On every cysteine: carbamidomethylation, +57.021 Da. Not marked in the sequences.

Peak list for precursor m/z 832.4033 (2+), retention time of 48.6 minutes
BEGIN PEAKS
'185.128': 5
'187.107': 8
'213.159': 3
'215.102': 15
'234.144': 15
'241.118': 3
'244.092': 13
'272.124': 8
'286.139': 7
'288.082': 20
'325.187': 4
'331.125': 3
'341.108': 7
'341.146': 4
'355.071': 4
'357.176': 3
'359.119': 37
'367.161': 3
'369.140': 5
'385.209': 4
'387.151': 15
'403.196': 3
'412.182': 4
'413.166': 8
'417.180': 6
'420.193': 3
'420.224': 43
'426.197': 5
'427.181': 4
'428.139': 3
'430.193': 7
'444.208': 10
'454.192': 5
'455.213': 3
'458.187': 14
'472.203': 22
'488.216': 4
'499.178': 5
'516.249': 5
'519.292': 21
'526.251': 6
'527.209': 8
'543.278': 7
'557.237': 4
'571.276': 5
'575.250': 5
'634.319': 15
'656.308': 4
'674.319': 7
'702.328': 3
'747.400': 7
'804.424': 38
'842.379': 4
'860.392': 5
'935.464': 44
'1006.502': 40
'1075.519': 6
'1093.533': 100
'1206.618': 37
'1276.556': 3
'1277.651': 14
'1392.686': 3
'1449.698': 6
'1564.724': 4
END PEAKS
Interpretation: VDGDALSAMGLDVWSK - 99%
Molecular formula: C72H114N18O25S; Intensity explained: 79%; Bond coverage: 14 of 15; Protein: DUF4484 domain-containing protein (CTHT_0070200, G0SHJ1); Residues: 603-618; Species: Chaetomium thermophilum; Measured neutral mass: 1662.792 Da; Residues the ladder does not order: S15-K16
Fragment assignments: 185.128: int AL; 187.107: a2; 215.102: b2; 234.144: y2; 244.092: int GDA; 272.124: b3; 286.139: int GLD; 288.082: int DGD; 357.176: int GDAL; 359.119: int DGDA; 369.140: b4-H2O; 385.209: int GLDV; 387.151: b4; 403.196: y3-NH3; 417.180: int MGLD; 420.224: y3; 430.193: a5; 458.187: b5; 488.216: int DVWS; 519.292: y4; 543.278: a6; 571.276: b6; 634.319: y5; 747.400: y6; 804.424: y7; 935.464: y8; 1006.502: y9; 1075.519: y10-H2O; 1093.533: y10; 1206.618: y11; 1277.651: y12; 1392.686: y13; 1449.698: y14; 1564.724: y15

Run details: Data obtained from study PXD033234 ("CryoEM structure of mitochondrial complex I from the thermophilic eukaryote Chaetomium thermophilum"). The analysed material came from Thermochaetoides thermophila. Sample conditions: material: purified mitochondrial complex I. Peptides were generated by digestion with trypsin. Recorded with HCD fragmentation (instrument: Orbitrap Fusion Lumos).